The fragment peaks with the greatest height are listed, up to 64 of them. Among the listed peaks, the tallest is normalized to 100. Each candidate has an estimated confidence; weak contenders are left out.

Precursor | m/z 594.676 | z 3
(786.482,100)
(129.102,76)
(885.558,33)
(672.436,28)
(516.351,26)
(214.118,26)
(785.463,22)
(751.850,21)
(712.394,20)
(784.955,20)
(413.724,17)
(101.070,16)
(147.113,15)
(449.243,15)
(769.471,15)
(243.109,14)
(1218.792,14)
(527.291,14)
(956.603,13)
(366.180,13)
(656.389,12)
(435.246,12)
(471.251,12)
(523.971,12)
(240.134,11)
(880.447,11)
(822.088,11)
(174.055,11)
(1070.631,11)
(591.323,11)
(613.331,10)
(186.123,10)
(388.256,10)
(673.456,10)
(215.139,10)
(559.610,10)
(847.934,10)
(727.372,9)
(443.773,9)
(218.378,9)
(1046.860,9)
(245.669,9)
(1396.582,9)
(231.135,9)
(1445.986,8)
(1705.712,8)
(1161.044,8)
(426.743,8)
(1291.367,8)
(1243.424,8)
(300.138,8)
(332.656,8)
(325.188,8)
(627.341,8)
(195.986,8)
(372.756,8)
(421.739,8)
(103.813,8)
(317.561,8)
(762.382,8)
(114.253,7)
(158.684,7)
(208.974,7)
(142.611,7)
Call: VNKEIQNAVNGVKQIK [90%]
PTMs: none; Intensity explained: 58%; Species: Homo sapiens; Measured neutral mass: 1781.006 Da; Residues the ladder does not order: V1-N2, K3-E4, I5-Q6, G11-V12, Q14-I15
Peak assignments:
101.070: imm. Q
129.102: y1-H2O
147.113: y1
186.123: a2
214.118: b2
243.109: internal QN
325.188: b3-NH3
388.256: y3
413.724: b7++
449.243: b8++
471.251: b4
516.351: y4
656.389: y12++
672.436: y6
712.394: b6
769.471: y7-NH3
784.955: y14++
785.463: y14++ iso1
786.482: y7
880.447: b8-NH3
885.558: y8
956.603: y9
1070.631: y10

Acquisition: The sample under study is from Homo sapiens. Fragmentation = HCD.